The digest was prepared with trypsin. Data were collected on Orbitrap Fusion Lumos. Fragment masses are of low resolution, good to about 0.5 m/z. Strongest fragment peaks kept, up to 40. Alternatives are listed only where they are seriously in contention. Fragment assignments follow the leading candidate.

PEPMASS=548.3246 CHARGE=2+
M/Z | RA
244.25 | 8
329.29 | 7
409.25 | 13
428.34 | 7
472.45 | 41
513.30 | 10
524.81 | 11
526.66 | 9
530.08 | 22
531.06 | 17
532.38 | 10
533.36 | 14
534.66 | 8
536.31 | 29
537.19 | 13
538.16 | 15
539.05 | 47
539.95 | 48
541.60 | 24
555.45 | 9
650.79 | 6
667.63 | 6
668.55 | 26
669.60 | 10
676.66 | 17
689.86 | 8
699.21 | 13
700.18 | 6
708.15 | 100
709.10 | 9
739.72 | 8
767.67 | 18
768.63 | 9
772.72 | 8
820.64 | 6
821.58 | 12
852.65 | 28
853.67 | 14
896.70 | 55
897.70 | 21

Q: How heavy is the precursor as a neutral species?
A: 1094.635 Da, found by subtracting 1.00728 from the m/z and multiplying the difference by 2.

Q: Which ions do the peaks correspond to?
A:
m/z 896.70: y8
m/z 539.05: prec-H2O++
m/z 852.65: b8
m/z 668.55: y6
m/z 897.70: y8 iso1
m/z 767.67: y7
m/z 853.67: b8 iso1
m/z 669.60: y6 iso1
m/z 768.63: y7 iso1
m/z 555.45: y5
m/z 244.25: y2
m/z 739.72: b7
m/z 329.29: b3
m/z 428.34: b4

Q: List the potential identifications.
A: AQEVLPTIPK
Est. probability: 99%

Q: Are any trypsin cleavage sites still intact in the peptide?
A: None present.

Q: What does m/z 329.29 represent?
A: The ion b3 gives the peak at m/z 329.29; it corresponds to the first 3 residues (AQE), charge 1+.